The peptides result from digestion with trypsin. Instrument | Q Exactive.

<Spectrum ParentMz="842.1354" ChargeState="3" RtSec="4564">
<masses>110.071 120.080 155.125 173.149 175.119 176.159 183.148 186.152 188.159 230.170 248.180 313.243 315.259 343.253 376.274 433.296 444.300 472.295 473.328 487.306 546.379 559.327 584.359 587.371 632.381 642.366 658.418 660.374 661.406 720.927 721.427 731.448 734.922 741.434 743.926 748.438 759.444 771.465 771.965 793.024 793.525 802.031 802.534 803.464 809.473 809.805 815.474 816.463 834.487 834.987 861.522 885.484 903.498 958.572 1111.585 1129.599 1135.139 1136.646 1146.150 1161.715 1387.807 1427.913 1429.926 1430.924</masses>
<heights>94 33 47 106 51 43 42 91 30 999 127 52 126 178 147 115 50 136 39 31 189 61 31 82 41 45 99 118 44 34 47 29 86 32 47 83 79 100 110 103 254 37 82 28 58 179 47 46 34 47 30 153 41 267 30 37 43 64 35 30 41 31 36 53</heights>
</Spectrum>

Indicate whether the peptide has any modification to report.
Yes. The peptide carries the following: a TMT 6/10/11-plex tag on the N-terminus, phosphorylation on S7, a TMT 6/10/11-plex tag on K10 and a TMT 6/10/11-plex tag on K17.

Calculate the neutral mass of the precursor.
The calculation (m/z − 1.00728) × 3 returns 2523.384 Da.

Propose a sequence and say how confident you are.
[TMT6plex]-LESTVGS[Phospho]PEK[TMT6plex]PLSDLGK[TMT6plex]
Certainty: 99%

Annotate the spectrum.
{"whole tag": 230.170, "a(1)": 315.259, "b(1)": 343.253, "y(1)": 376.274, "y(2)": 433.296, "a(2)": 444.300, "b(2)": 472.295, "internal-EK[TMT6plex]": 487.306, "y(3)": 546.379, "b(3)": 559.327, "internal-PEK[TMT6plex]": 584.359, "a(4)": 632.381, "b(4)-H2O": 642.366, "y(8)++": 658.418, "b(4)": 660.374, "y(4)": 661.406, "a(5)": 731.448, "b(10)-H3PO4++": 734.922, "b(5)-H2O": 741.434, "y(5)": 748.438, "b(5)": 759.444, "y(10)++": 771.465, "y(10)++ iso1": 771.965, "p-H3PO4+++": 809.473, "b(6)": 816.463, "y(12)-H3PO4++": 834.487, "y(12)-H3PO4++ iso1": 834.987, "y(6)": 861.522, "b(7)-H3PO4": 885.484, "y(7)": 958.572, "b(9)-H3PO4": 1111.585}

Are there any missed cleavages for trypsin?
No site was missed.

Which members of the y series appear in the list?
y1, y2, y3, y4, y5, y6, y7, y8 and y10.

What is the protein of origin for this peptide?
Histone acetyltransferase KAT8 (KAT8, Q9H7Z6), residues 342 to 358.